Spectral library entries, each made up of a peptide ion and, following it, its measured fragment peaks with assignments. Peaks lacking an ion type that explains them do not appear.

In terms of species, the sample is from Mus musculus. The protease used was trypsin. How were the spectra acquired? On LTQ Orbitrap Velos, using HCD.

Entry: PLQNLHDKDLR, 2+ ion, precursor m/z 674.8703
picco 101.071: 94 <imm(Q)>
picco 110.072: 118 <imm(H)>
picco 158.092: 62 <y1-NH3>
picco 175.119: 294 <y1>
picco 183.149: 298 <a2>
picco 211.144: 112 <b2>
picco 242.149: 78 <LQ internal>
picco 253.093: 37 <HD internal>
picco 271.180: 54 <y2-NH3>
picco 288.203: 1000 <y2>
picco 356.192: 50 <LQN internal>
picco 392.206: 33 <y6++>
picco 403.229: 42 <y3>
picco 453.245: 66 <b4>
picco 531.326: 140 <y4>
picco 561.293: 53 <y9-NH3++>
picco 646.352: 89 <y5>
picco 783.410: 155 <y6>
picco 896.493: 61 <y7>
picco 993.509: 31 <y8-NH3>
picco 1010.536: 89 <y8>
picco 1121.569: 39 <y9-NH3>
picco 1138.594: 43 <y9>
Confidence: 99%